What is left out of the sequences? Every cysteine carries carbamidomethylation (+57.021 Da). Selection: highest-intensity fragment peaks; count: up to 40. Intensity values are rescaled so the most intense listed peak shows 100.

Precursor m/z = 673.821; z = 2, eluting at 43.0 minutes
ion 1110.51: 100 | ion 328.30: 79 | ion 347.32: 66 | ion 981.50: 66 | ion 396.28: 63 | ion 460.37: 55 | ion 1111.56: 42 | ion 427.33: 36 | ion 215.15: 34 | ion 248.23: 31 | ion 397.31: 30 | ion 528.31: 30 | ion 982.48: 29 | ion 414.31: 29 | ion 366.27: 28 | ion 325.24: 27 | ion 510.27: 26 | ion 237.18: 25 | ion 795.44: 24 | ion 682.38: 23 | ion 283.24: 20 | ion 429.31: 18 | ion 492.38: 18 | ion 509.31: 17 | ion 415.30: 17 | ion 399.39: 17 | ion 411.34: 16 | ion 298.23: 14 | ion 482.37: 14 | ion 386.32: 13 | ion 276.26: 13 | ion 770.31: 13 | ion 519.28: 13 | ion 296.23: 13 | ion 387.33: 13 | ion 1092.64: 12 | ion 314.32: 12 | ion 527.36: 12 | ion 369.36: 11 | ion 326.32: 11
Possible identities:
* VHEGELYNETR (confidence 99%)
PTMs: none; Chemical formula: C57H87N17O21; Theoretical neutral mass: 1345.6262 Da; Protein: Outer membrane protein assembly factor BamA (B9G79_11370, A0A1Z3N9I4); Residues: 397-407; Neutral mass: 1345.627 Da
Assignments:
- 237.18: b2
- 276.26: y2
- 366.27: b3
- 482.37: y8-H2O++
- 519.28: y4
- 682.38: y5
- 795.44: y6
- 981.50: y8
- 982.48: y8 isotope
- 1110.51: y9
- 1111.56: y9 isotope

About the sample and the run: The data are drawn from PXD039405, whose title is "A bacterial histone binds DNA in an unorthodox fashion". Recorded for this sample: organism: Bdellovibrio bacteriovorus; material: cells; extract: sucrose gradient top fraction (soluble cytosolic proteins); method: LTQ Orbitrap Velos, CID, 120 min stepped gradient. Enzymatic digestion was performed using trypsin. Fragmentation was carried out by CID. Fragments were measured at unit resolution, so match them within 0.5 m/z.